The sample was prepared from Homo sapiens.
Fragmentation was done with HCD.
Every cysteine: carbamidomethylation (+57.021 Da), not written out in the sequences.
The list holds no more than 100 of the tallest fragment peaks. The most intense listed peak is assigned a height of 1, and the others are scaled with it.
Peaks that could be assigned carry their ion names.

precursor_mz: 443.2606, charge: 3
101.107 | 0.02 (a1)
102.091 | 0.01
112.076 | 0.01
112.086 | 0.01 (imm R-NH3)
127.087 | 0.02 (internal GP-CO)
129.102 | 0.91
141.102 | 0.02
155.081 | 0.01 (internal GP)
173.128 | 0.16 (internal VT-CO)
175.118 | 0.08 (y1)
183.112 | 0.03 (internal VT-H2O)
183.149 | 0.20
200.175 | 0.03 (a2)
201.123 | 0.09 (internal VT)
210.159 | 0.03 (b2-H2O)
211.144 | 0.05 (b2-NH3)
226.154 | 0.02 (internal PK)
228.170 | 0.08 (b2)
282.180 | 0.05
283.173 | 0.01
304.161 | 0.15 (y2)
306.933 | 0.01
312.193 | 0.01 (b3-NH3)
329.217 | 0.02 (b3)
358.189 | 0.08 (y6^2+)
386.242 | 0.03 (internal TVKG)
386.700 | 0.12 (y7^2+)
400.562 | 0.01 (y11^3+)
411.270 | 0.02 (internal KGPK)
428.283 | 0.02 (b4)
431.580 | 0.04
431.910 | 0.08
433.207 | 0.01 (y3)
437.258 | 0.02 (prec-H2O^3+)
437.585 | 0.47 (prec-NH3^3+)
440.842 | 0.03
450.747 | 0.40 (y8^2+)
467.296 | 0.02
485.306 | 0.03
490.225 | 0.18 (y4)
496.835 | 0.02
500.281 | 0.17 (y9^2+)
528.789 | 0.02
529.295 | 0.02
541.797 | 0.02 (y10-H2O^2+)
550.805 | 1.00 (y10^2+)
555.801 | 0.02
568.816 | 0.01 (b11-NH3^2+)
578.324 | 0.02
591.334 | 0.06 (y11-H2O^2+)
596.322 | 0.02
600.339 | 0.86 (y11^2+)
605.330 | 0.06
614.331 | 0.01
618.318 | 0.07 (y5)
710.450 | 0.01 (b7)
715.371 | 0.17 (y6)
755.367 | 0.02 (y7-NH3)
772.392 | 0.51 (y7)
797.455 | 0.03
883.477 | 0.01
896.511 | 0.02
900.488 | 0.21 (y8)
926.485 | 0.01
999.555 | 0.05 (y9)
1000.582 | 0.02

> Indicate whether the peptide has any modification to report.
No, nothing to report.

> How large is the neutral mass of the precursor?
The m/z less the proton mass (1.00728), all multiplied by 3, is 1326.760 Da.

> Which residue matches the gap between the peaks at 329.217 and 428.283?
gap=99.066; residue=valine (V); residue mass=99.068

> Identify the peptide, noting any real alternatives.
{"KVTVKGPKGEER": "secure, 99%"}